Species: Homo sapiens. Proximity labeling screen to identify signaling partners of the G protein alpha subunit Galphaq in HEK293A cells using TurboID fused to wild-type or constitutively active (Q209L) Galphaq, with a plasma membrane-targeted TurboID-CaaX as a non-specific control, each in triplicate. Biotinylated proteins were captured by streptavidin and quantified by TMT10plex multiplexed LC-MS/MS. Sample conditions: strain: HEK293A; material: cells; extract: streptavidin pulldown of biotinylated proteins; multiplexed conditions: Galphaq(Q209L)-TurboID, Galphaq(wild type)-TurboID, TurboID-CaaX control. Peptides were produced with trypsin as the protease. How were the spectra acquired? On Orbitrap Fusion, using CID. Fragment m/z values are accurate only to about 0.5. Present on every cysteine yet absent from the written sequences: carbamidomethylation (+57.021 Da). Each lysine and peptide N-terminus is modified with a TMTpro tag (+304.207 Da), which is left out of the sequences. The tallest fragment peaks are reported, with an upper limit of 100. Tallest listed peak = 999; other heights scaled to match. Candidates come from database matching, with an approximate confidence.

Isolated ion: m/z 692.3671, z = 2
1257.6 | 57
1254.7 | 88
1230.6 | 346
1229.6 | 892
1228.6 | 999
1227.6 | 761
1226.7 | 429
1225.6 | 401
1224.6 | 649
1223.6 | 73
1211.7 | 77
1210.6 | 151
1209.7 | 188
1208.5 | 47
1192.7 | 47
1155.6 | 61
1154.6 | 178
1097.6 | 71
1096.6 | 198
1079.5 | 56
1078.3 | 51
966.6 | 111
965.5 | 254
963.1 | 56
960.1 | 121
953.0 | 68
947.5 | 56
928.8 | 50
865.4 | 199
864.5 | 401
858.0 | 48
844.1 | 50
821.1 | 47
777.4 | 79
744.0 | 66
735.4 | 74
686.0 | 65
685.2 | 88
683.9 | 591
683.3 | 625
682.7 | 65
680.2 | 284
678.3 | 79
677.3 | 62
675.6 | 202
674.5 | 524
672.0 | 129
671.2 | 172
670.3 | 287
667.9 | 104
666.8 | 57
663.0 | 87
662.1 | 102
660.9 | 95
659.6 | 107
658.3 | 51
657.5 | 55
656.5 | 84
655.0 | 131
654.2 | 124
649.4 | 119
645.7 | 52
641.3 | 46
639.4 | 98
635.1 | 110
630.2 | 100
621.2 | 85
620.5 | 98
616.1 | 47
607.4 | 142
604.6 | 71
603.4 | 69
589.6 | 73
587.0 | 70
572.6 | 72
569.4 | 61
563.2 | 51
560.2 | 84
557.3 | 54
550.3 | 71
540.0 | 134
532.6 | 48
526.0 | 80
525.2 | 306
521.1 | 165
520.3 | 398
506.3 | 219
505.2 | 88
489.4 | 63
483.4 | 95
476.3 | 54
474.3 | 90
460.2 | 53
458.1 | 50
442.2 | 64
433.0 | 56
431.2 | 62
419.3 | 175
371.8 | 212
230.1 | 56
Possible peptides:
1. NTSQETMLR, probability 99%
Mods: only the fixed ones; Precursor error: +3.5 ppm; Explained intensity: 21%; Bond coverage: 6 of 8; Protein match: Centromere protein F (CENPF, P49454); Organism: Homo sapiens; Order taken from the database: E5-M7
Annotation:
| m/z | ion |
|---|---|
| 419.3 | y3+ or b1+ |
| 483.4 | y8++ |
| 520.3 | y4+ or b2+ |
| 607.4 | b3+ |
| 649.4 | y5+ |
| 683.3 | parent-H2O++ |
| 735.4 | b4+ |
| 777.4 | y6+ |
| 864.5 | y7+ |
| 865.4 | y7+ isotope |
| 965.5 | y8+ or b6+ |
| 1079.5 | b7-NH3+ |
| 1096.6 | b7+ |
| 1097.6 | b7+ isotope |
| 1192.7 | b8-NH3+ |
| 1209.7 | b8+ |
| 1210.6 | b8+ isotope |